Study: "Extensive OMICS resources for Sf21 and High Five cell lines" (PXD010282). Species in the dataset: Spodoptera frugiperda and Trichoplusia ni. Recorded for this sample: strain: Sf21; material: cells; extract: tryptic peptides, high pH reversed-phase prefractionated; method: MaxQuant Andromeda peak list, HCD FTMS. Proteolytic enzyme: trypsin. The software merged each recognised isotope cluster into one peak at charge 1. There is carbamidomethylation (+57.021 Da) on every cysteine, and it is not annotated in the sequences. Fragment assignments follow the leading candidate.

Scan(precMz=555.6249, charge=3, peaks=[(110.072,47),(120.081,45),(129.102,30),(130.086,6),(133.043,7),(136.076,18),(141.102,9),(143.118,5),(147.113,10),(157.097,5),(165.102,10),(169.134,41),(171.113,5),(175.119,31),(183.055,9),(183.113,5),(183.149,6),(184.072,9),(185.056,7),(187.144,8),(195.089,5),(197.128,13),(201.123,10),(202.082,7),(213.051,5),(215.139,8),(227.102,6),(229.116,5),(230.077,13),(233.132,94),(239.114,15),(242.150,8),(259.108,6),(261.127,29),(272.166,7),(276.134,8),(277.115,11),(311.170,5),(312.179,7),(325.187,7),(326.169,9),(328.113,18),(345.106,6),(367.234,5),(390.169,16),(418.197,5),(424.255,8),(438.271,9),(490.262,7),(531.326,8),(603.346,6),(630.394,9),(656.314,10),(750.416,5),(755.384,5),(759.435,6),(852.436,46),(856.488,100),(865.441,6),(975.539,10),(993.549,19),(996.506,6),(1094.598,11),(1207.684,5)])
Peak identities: 856.488 -> y8; 110.072 -> imm. H; 175.119 -> y1; 993.549 -> y9; 230.077 -> b2; 1094.598 -> y10; 975.539 -> y9-H2O; 630.394 -> y6; 326.169 -> int. PEV; 531.326 -> y5; 202.082 -> a2; 759.435 -> y7; 345.106 -> b3; 213.051 -> b2-NH3; 1207.684 -> y11
Possible identities:
1. NDDLLTHPEVTAIAR [99%]
PTMs: none; Elemental formula: C71H117N21O25; Monoisotopic mass: 1663.8529 Da; Matched intensity: 31%; Bond coverage: 10 of 14; Neutral mass: 1663.853 Da